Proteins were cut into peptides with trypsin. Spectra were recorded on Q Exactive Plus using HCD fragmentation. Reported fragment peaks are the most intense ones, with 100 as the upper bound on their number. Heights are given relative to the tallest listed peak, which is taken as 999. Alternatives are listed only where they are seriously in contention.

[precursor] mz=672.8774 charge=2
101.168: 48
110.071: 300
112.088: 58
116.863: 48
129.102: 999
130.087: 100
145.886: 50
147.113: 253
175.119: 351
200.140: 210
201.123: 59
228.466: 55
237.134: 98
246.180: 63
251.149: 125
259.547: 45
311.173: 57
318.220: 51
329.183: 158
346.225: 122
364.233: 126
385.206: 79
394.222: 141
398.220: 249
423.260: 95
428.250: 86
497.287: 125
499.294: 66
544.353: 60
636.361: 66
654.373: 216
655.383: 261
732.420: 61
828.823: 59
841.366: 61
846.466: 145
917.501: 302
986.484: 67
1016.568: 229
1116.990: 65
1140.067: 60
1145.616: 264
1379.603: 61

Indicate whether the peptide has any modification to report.
No, none to report.

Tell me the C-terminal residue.
Residue: lysine (K).

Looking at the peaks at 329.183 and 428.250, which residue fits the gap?
Delta = 99.067; match: valine (V) (residue mass 99.068).

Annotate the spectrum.
147.113 y1 +K | 246.180 y2 +V | 544.353 y5 +ANL | 732.420 y7 +ST | 846.466 y8 +N | 917.501 y9 +A | 1016.568 y10 +V | 1145.616 y11 +E | 200.140 b2 +AK | 329.183 b3 +E | 428.250 b4 +V | 499.294 b5 +A | 986.484 b10 | 129.102 y1-H2O | 130.087 y1-NH3 | 311.173 b3-H2O

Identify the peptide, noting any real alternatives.
AKEVANSTANLVK, probability 99%

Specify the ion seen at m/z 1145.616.
Ion: y11. m/z: 1145.616. Corresponds to the last 11 residues (EVANSTANLVK), charge 1+.

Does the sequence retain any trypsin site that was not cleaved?
Yes, 1: after K2.

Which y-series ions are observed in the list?
y1, y2, y5, y7, y8, y9, y10 and y11.